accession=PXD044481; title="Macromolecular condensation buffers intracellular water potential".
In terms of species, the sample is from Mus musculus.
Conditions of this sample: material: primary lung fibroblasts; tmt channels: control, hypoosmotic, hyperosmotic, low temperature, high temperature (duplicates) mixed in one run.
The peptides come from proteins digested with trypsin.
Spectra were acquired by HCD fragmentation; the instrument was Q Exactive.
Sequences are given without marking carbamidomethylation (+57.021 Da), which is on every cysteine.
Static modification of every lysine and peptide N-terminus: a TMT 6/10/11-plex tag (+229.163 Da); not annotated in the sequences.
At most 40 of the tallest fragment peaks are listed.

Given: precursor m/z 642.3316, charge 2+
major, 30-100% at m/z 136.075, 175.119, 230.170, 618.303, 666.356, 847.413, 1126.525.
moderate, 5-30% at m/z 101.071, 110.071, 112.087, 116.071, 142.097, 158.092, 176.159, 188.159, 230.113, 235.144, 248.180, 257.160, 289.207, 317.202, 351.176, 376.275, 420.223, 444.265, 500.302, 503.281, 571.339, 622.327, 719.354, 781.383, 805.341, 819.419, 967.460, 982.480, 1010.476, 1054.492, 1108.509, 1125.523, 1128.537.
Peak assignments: imm. Q (101.071) | imm. R-NH3 (112.087) | imm. Y (136.075) | y1-NH3+ (158.092) | y1+ (175.119) | int TQ (230.113) | whole tag (230.170) | y2-NH3+ (257.160) | a1+ (289.207) | b1+ (317.202) | y3-NH3+ (420.223) | b2+ (503.281) | b3+ (618.303) | y5+ (666.356) | b4+ (719.354) | y6+ (781.383) | a5+ (819.419) | b5+ (847.413) | y7+ (967.460) | a6+ (982.480) | b6+ (1010.476)
Likeliest peptide: SWDTQYVR (prob. 0.99)
Modifications: only the fixed ones
Chemical formula: C55[13C]4H87N14[15N]O17
Calculated mass: 1282.6509 Da
Precursor error: -1.7 ppm
Bonds covered: 7 of 7
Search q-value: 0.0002
From protein: Rho GTPase-activating protein 29 (Arhgap29, Q8CGF1)
Residues: 1090-1097
Taxon: Mus musculus
Neutral mass: 1282.649 Da
Order taken from the database: none